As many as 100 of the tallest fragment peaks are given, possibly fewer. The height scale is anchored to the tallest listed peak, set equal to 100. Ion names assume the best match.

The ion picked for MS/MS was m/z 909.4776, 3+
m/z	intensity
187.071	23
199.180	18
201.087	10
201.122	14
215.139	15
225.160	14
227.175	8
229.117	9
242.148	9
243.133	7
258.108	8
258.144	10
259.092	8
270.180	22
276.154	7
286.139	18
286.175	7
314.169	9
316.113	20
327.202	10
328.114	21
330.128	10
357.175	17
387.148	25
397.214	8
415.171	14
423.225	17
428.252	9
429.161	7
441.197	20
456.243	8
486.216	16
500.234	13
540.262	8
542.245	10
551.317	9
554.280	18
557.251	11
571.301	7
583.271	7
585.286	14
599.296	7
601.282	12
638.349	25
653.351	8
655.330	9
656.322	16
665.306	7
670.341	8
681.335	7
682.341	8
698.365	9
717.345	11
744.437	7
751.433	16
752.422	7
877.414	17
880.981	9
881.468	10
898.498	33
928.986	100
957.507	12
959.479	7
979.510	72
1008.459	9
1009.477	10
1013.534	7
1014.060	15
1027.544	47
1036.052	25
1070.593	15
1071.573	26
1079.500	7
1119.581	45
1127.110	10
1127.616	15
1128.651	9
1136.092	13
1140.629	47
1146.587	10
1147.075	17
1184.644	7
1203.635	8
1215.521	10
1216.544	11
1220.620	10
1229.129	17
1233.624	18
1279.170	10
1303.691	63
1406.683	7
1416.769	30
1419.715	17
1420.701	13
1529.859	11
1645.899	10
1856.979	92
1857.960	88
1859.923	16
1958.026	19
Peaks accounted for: 187.071 = int GE; 199.180 = int LL-CO; 201.087 = int EA; 201.122 = int LS; 215.139 = int LT; 227.175 = int LL; 229.117 = int DL; 243.133 = int LE; 258.144 = y2-H2O; 259.092 = int EE; 270.180 = b3; 276.154 = y2; 286.139 = int VGE; 286.175 = int ALT; 314.169 = int EAL; 316.113 = int GEE; 327.202 = b4; 328.114 = int PDD; 330.128 = int EEA; 387.148 = int GEEA; 423.225 = y3; 428.252 = a5; 429.161 = int TPDD; 441.197 = int PDDL; 456.243 = b5; 551.317 = y4; 554.280 = int PDDLL; 585.286 = b6; 638.349 = y5; 656.322 = b7; 717.345 = int PDDLLY; 751.433 = y6; 881.468 = y7-NH3; 898.498 = y7; 928.986 = y15++; 979.510 = y16++; 1027.544 = y8; 1036.052 = y17++; 1071.573 = y18++; 1136.092 = y19++; 1140.629 = y9; 1220.620 = y21-NH3++; 1229.129 = y21++; 1303.691 = y10; 1416.769 = y11; 1529.859 = y12; 1856.979 = y15; 1958.026 = y16
Candidate: AVVGEEALTPDDLLYLEFLSKFEK (near certain, 99%)
Precursor error: +0.3 ppm
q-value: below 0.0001
From protein: Vacuolar proton pump subunit B (A0A7M7QG82)
Location: 422-445
Order taken from the database: A1-V3, P10-D12, E23-K24
Looks chimeric with: SVLDSHEDNFAIVFAAMGVNMETAR (3+), giving 877.414 = y8; 1008.459 = y9; 1079.500 = y10; 1215.521 = b11

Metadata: Species of origin: Nasonia vitripennis. The sample was digested using trypsin. Acquisition instrument: Q Exactive HF.